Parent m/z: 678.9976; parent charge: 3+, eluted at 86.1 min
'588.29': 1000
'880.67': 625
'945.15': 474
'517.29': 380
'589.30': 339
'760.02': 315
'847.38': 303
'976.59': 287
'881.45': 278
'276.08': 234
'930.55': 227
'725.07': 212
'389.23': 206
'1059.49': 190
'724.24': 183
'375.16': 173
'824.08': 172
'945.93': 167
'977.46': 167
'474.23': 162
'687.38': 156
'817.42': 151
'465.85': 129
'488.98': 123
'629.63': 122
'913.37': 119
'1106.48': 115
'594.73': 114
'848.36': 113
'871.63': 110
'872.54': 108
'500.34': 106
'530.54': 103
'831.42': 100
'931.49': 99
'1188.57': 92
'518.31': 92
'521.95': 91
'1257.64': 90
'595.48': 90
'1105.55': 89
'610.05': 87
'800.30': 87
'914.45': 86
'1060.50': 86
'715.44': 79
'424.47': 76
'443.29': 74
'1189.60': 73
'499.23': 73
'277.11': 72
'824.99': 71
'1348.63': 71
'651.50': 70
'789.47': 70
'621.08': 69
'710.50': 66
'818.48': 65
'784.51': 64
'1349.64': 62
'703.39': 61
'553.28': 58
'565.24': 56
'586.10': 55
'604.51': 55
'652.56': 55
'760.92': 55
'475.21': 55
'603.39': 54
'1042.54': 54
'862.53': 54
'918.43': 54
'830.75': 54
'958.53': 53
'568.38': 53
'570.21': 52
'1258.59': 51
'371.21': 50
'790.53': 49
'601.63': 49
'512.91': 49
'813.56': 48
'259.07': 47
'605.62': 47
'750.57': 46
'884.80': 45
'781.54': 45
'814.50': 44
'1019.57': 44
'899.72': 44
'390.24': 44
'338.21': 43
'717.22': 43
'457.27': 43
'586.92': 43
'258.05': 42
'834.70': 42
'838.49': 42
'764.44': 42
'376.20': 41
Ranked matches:
#1 FQVVNDNLEEC[Carbamidomethyl]VAQIEK (near certain)
Modifications: carbamidomethylation on C11
Calculated monoisotopic mass: 2033.9728 Da
Share of listed intensity explained: 66%
Cleavages seen: 11 of 16
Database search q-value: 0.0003
Neutral mass: 2033.971 Da
Peak labels: 588.29 y5 or b5 | 880.67 y15^2+ or b15^2+ | 945.15 b16^2+ | 517.29 y4 | 760.02 b13^2+ | 847.38 y7 | 976.59 y8 | 276.08 b2 or y2 | 930.55 b8 | 389.23 y3 | 1059.49 b9 | 724.24 y12^2+ or b12^2+ | 375.16 b3 | 824.08 b14^2+ | 977.46 y8 isotope | 474.23 b4 | 687.38 y6 | 817.42 b7 | 465.85 b8^2+ | 488.98 y8^2+ | 913.37 b8-NH3 | 594.73 b10^2+ | 848.36 y7 isotope | 871.63 b15-H2O^2+ or y15-H2O^2+ | 500.34 y4-NH3 | 530.54 b9^2+ | 931.49 b8 isotope | 1188.57 b10 | 518.31 y4 isotope | 1105.55 y9 | 610.05 y10^2+ | 800.30 b7-NH3 | 914.45 b8-NH3 isotope | 1060.50 b9 isotope | 1189.60 b10 isotope | 499.23 y4-H2O | 1348.63 b11 | 818.48 b7 isotope | 1349.64 b11 isotope | 703.39 b6 | 553.28 y9^2+ | 475.21 b4 isotope | 371.21 y3-H2O | 781.54 y13^2+ | 390.24 y3 isotope | 376.20 b3 isotope

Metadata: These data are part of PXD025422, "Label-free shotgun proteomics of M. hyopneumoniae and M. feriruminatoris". Organisms in this study: Mesomycoplasma hyopneumoniae 232 and Mycoplasma feriruminatoris. Cleavage enzyme: trypsin. How were the spectra acquired? On LTQ Orbitrap Velos, using CID. Fragments were measured at unit resolution, so match them within 0.5 m/z.